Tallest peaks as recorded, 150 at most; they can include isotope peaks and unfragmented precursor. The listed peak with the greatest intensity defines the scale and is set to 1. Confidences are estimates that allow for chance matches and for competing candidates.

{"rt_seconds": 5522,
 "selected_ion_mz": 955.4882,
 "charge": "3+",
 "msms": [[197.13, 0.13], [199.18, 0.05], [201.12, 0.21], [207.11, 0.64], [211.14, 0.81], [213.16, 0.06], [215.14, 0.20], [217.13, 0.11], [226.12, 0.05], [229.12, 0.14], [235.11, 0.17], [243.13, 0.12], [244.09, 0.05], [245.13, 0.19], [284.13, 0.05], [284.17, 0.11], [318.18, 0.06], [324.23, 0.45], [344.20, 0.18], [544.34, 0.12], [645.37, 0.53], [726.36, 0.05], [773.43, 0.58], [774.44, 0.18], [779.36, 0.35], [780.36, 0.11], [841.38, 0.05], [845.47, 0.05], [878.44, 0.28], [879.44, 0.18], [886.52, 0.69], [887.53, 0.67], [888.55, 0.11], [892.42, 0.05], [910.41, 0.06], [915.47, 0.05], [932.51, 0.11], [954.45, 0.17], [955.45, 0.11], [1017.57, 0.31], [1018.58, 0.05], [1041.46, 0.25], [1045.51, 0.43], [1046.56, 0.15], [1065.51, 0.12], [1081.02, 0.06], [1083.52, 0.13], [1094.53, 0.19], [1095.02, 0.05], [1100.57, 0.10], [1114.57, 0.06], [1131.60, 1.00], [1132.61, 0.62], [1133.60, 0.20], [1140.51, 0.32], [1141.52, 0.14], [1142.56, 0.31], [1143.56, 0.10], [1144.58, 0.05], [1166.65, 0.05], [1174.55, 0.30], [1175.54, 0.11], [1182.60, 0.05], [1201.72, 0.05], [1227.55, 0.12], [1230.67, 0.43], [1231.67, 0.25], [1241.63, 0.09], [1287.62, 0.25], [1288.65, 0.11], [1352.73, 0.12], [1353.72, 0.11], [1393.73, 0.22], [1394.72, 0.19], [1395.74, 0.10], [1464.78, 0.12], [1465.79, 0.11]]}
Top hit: EATAWTEKQELLAYVNMLQTQLQR
Estimated confidence: fairly confident
Formula: C126H202N34O40S
Calculated mass: 2863.4538 Da
Share of listed intensity explained: 40%
Bond coverage: 11 of 23
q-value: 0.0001
Measured neutral mass: 2863.443 Da
Ion assignments: 284.13 -> b3-H2O | 645.37 -> y5 | 773.43 -> y6 | 886.52 -> y7 | 915.47 -> b16-H2O++ | 1017.57 -> y8 | 1018.58 -> y8 isotope | 1045.51 -> b9 | 1114.57 -> y9-NH3 | 1131.60 -> y9 | 1132.61 -> y9 isotope | 1133.60 -> y9 2nd isotope | 1174.55 -> b10 | 1175.54 -> b10 isotope | 1230.67 -> y10 | 1231.67 -> y10 isotope | 1287.62 -> b11 | 1393.73 -> y11 | 1464.78 -> y12 | 1465.79 -> y12 isotope

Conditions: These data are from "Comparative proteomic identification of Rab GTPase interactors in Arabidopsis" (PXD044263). Sample species: Arabidopsis thaliana. The sample: strain: Col-0; material: roots; treatment: naphthyl acetic acid; dose: 5 µM; time: 3 days after treatment (17 days growth); medium: 0.3x Murashige and Skoog, 1% sucrose, liquid; extract: anti-GFP co-immunoprecipitation of crosslinked microsomes. The sample was digested using trypsin. These spectra were measured on Q Exactive.